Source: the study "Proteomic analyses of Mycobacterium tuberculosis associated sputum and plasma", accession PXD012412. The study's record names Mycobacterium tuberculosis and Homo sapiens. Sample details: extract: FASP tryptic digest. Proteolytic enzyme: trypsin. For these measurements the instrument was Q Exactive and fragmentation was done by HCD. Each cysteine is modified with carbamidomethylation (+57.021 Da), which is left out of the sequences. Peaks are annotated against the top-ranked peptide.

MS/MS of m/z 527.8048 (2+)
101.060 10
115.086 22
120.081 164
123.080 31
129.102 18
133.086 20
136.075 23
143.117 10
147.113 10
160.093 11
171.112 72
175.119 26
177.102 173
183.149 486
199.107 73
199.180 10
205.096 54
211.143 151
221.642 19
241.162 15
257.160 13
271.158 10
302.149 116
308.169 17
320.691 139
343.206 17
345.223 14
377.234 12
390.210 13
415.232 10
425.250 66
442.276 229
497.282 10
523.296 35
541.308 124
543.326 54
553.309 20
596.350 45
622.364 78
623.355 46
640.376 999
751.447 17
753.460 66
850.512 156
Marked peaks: 345.223 is y3 +ARV; 442.276 is y4 +P; 543.326 is y5 +T; 640.376 is y6 +P; 320.691 is y6^2; 753.460 is y7 +L; 377.234 is y7^2; 850.512 is y8 +P; 205.096 is b2 +GF; 302.149 is b3 +P; 415.232 is b4 +L; 257.160 is y2-17; 425.250 is y4-17; 622.364 is y6-18; 623.355 is y6-17; 177.102 is a2; 171.112 is internal-PT-28; 183.149 is internal-PL-28; 199.107 is internal-PT; 211.143 is internal-PL; 523.296 is internal-PTPAR; 120.081 is imm(F)
Best candidate: GFPLPTPARV
Confidence in the match: confident
Mods: none
Monoisotopic mass: 1053.5971 Da
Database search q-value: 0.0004
Protein: Bactericidal permeability-increasing protein (BPI, P17213)
Species: Homo sapiens
Cleavage: one end was not made by the enzyme
Order not shown by the fragments: G1-F2, A8-V10